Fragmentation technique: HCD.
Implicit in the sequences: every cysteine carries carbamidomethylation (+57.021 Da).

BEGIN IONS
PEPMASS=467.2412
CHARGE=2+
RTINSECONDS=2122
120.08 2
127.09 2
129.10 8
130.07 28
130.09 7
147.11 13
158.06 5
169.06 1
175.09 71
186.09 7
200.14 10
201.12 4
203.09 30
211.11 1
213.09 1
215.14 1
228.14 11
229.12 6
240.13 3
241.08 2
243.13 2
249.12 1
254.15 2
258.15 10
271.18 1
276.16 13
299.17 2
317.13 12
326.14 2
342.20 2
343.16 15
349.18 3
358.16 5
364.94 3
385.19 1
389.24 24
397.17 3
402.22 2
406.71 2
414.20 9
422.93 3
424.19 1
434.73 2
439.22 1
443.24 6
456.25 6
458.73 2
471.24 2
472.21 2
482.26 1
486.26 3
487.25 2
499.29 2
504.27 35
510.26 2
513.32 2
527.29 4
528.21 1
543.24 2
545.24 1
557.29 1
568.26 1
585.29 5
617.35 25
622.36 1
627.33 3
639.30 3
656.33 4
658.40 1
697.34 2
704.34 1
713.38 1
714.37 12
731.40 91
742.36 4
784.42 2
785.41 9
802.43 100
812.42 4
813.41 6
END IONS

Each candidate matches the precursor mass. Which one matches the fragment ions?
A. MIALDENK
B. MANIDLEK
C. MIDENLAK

The peptide is MANIDLEK (B).

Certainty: firm
Fragment annotation: {"129.10": "y1-H2O", "130.09": "y1-NH3", "147.11": "y1", "175.09": "a2", "186.09": "internal AN", "200.14": "internal NI-CO", "201.12": "internal ID-CO", "203.09": "b2", "215.14": "internal LE-CO", "228.14": "internal NI", "229.12": "internal ID", "243.13": "internal LE", "258.15": "y2-H2O", "276.16": "y2", "299.17": "internal ANI", "317.13": "b3", "342.20": "internal IDL", "343.16": "internal NID", "358.16": "internal DLE", "389.24": "y3", "414.20": "internal ANID", "456.25": "internal NIDL", "458.73": "parent-NH3++", "471.24": "internal IDLE", "486.26": "y4-H2O", "504.27": "y4", "528.21": "b5-NH3", "545.24": "b5", "617.35": "y5", "713.38": "y6-H2O", "714.37": "y6-NH3", "731.40": "y6", "784.42": "y7-H2O", "785.41": "y7-NH3", "802.43": "y7"}